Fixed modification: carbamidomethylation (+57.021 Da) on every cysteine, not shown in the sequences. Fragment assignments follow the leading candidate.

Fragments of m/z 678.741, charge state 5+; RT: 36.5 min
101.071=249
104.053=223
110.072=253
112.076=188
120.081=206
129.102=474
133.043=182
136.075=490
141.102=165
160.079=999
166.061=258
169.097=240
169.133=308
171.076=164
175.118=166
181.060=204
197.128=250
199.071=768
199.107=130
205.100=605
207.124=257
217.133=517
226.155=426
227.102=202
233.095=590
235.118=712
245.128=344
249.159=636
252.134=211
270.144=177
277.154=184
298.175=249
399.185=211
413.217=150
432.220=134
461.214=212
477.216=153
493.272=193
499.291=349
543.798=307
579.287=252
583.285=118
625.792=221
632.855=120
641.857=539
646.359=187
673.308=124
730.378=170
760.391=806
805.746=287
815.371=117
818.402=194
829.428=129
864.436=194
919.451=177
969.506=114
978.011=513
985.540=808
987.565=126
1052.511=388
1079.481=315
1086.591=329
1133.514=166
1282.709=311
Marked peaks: y1 +R = 175.118, y7 = 760.391, y9 +PK = 985.540, y9²⁺ = 493.272, y10 +T = 1086.591, y10²⁺ = 543.798, y12 +PV = 1282.709, y12²⁺ = 641.857, y19²⁺ = 978.011, y21³⁺ +PH = 730.378, y23³⁺ +PE = 805.746, y24³⁺ +A = 829.428, b2 +MT = 233.095, b4 +PF = 477.216, y12-H2O²⁺ = 632.855, y19-NH3²⁺ = 969.506, b8-H2O = 815.371, a2 = 205.100, internal PAT-H2O = 252.134, internal PAT = 270.144, internal PVT = 298.175, internal PFPA = 413.217, internal PEPH = 461.214, immonium Q = 101.071, immonium M = 104.053, immonium H = 110.072, immonium F = 120.081
Ranked matches:
#1 MTPFPATSAAPEPHPSTSTAQPVTPKPTSQATR, probability 90%
Mods: none
Formula: C147H233N41O49S
Calculated monoisotopic mass: 3388.6722 Da
Matched intensity: 42%
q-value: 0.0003
Protein match: Mediator of DNA damage checkpoint protein 1 (MDC1, Q14676)
Position in protein: 1115-1147
Species: Homo sapiens
Residues whose order the peaks leave open: M1-T2, P3-F4, P5-A9, P11-E12, P13-H14, P15-Q21, P22-V23, P25-K26, P27-T32

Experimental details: Sample: Homo sapiens. The sample: strain: HEK293T; material: nuclear extract pull-down; extract: mononucleosome pull-down, in-gel digest; bait: H2AK119ub1 mononucleosome and unmodified H2A mononucleosome mixed. Peptides were produced with trypsin as the protease. Mass spectrometer Q Exactive, fragmentation HCD.